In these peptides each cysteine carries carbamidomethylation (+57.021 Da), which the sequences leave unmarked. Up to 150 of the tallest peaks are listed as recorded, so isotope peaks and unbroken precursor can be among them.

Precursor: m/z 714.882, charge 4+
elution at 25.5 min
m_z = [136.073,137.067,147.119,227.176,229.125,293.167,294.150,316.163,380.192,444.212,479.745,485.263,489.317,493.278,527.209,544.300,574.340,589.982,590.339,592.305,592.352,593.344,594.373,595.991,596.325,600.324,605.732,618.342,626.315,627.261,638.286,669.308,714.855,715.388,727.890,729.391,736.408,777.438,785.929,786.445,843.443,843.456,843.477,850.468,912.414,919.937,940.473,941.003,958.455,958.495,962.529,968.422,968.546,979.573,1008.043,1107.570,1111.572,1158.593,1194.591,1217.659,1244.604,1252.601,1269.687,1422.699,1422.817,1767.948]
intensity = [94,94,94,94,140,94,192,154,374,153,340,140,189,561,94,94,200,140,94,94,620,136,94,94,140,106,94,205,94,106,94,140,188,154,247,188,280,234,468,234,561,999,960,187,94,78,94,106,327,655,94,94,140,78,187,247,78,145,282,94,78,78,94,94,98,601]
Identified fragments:
| m/z | ion |
|---|---|
| 618.342 | y5 |
| 843.456 | y7 +PQ |
| 958.495 | y8 +D |
| 479.745 | y8++ |
| 1158.593 | y10 +SI |
| 380.192 | b3 +ELH |
| 493.278 | b4 +I |
| 592.352 | b5 +V |
| 736.408 | b13++ |
| 785.929 | b14++ +V |
| 595.991 | b16+++ +QS |
| 600.324 | y5-H2O |
| 729.391 | y6-NH3 |
| 940.473 | y8-H2O |
| 574.340 | b5-H2O |
| 727.890 | b13-NH3++ |
| 1767.948 | b16-H2O |
| 941.003 | b17-H2O++ |
| 1111.572 | b20-NH3++ |
| 596.325 | b16+++ M+1 |
Leading candidate: ELHIVPKPLNDNTVQSIDPQETQIK
Estimated probability: 0.90
Chemical formula: C125H206N34O42 | Intensity explained: 47% | Protein match: Glycosyl hydrolase, family 31 (X801_01528, A0A1S8X760) | Stretches of unproven order: E1-H3, P6-T13, P19-Q20, E21-K25

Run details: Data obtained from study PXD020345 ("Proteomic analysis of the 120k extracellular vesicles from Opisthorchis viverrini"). Organism: Opisthorchis viverrini. Experimental condition: material: 120k extracellular vesicles from adult worm excretory/secretory products; medium: RPMI 1640 with 1% glucose; fraction: gel slice 1. Proteolytic enzyme: trypsin. MS used: TripleTOF 6600.